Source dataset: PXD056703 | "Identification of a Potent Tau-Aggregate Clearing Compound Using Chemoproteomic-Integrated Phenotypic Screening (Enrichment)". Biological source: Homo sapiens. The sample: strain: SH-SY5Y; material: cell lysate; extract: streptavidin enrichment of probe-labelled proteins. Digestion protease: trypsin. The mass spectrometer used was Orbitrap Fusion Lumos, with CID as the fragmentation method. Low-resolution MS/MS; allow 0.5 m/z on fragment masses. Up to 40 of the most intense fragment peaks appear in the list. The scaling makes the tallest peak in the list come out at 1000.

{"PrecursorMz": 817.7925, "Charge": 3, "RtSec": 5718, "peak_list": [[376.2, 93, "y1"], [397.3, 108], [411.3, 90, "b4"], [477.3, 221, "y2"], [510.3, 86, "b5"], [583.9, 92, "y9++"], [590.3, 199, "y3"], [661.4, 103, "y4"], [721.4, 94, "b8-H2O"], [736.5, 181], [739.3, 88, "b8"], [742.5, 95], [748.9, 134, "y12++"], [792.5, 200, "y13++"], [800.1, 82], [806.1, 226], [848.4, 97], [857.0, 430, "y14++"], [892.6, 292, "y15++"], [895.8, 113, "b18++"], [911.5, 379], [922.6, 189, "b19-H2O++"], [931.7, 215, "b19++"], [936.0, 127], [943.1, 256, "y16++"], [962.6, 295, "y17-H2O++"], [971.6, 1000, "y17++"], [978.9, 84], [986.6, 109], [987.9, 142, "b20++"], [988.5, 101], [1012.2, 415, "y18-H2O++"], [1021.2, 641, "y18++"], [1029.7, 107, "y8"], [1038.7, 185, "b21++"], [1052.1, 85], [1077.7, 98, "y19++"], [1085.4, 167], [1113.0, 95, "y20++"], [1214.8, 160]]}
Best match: ILAIVGTAESNSEHPLGTAITK(tmt) (confident, 99%)
PTMs: a TMT 6/10/11-plex tag on K22; Formula: C105[13C]4H184N27[15N]O35; Monoisotopic mass: 2450.3583 Da; Precursor error: -1.1 ppm; Intensity explained: 75%; Bond coverage: 15 of 21; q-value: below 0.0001; Species: Homo sapiens; Measured neutral mass: 2450.356 Da; Stretches of unproven order: N11-E13, P15-T18